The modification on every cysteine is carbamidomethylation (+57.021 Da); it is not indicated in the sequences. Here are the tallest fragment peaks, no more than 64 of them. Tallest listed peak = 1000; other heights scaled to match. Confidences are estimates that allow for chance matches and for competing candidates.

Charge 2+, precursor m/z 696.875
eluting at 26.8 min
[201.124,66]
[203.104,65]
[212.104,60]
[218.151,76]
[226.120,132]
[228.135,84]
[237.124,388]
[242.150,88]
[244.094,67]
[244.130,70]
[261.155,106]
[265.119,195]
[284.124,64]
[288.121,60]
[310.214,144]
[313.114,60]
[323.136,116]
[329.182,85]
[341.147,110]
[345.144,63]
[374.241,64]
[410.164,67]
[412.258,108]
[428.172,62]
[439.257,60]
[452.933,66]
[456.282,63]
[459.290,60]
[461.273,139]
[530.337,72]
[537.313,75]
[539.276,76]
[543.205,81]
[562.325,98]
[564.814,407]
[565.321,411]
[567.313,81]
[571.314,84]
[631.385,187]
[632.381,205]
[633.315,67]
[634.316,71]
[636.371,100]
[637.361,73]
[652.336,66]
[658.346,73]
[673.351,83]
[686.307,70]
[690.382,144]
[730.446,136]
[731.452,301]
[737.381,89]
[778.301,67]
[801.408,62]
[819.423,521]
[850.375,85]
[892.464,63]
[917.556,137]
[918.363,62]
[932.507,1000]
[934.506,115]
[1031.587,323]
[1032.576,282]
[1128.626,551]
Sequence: YTPVIEQTSLNK - 0.99
Modifications: none | Chemical formula: C62H101N15O21 | Theoretical neutral mass: 1391.7296 Da | Intensity explained: 50% | Backbone bonds with an ion: 9 of 11 | Protein match: Juvenile hormone-binding protein-like (LOC113509632, A0A6J1W7P3) | Organism: Galleria mellonella | Measured neutral mass: 1391.735 Da | Order taken from the database: Y1-T2, N11-K12
Assigned peaks: y2 261.155 | y3 374.241 | y4 461.273 | y5 562.325 | y6 690.382 | y7 819.423 | y8 932.507 | y9 1031.587 | y10 1128.626 | y10++ 564.814 | b2 265.119 | y2-NH3 244.130 | y6-NH3 673.351 | y7-H2O 801.408 | a2 237.124 | int(SL) 201.124 | int(LN) 228.135 | int(PVI) 310.214 | int(PVIE) 439.257 | int(PVIEQ) 567.313

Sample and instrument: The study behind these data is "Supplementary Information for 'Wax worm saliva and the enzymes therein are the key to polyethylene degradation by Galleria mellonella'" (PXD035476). The sample under study is from Galleria mellonella. The study asks whether wax worm (Galleria mellonella larva) saliva and its enzymes oxidize and depolymerize polyethylene. Saliva proteins were profiled by shotgun proteomics, and fractions from size exclusion and ion exchange chromatography were analysed to narrow down candidate oxidases. The digest was prepared with trypsin. Acquired on Q Exactive HF.